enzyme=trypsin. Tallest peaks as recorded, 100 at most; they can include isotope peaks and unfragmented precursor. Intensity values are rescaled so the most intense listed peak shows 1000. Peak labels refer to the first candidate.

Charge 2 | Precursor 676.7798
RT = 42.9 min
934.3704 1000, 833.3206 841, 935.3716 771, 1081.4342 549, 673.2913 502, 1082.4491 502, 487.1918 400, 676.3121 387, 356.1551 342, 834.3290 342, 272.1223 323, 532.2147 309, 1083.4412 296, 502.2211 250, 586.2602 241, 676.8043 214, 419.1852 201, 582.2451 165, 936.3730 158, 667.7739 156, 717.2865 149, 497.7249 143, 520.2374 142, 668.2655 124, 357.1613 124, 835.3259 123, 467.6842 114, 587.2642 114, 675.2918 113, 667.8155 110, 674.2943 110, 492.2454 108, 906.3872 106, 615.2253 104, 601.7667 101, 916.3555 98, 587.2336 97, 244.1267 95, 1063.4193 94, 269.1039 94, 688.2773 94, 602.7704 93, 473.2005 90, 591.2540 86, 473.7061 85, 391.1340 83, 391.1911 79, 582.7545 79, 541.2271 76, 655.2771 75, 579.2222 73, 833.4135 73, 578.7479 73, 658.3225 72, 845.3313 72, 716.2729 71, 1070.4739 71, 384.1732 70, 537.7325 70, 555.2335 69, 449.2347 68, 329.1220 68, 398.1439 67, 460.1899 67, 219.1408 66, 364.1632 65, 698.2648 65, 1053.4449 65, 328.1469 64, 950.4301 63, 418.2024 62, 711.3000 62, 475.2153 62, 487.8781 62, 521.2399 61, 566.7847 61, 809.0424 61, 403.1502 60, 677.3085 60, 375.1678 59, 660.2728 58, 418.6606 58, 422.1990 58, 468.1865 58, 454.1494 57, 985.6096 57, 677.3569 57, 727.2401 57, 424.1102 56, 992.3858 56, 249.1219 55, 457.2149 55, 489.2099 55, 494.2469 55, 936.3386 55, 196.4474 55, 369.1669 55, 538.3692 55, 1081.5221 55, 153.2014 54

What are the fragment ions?
244.1267 = a3, 249.1219 = internal FT, 269.1039 = internal MH, 272.1223 = b3, 328.1469 = y6-18^2, 356.1551 = y3, 357.1613 = y3 isotope, 391.1911 = a4, 398.1439 = internal MHE, 419.1852 = b4, 467.6842 = y8^2, 468.1865 = y8^2 isotope, 487.1918 = y4, 502.2211 = b5-18, 520.2374 = b5, 521.2399 = b5 isotope, 532.2147 = y9-18^2, 541.2271 = y9^2, 586.2602 = y5, 587.2642 = y5 isotope, 655.2771 = y6-18, 667.7739 = precursor-18^2, 668.2655 = precursor-17^2, 673.2913 = y6, 674.2943 = y6 isotope, 833.3206 = y7, 834.3290 = y7 isotope, 835.3259 = y7 2nd isotope, 916.3555 = y8-18, 934.3704 = y8, 935.3716 = y8 isotope, 936.3730 = y8 2nd isotope, 1063.4193 = y9-18, 1081.4342 = y9

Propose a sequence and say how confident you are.
GDVFTC[Carbamidomethyl]SVMHEA
Probability: 99%
Close rivals: -

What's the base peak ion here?
m/z 934.3704 is assigned as y8, that is, the last 8 residues (TCSVMHEA), charge 1+.

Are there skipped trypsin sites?
None were missed.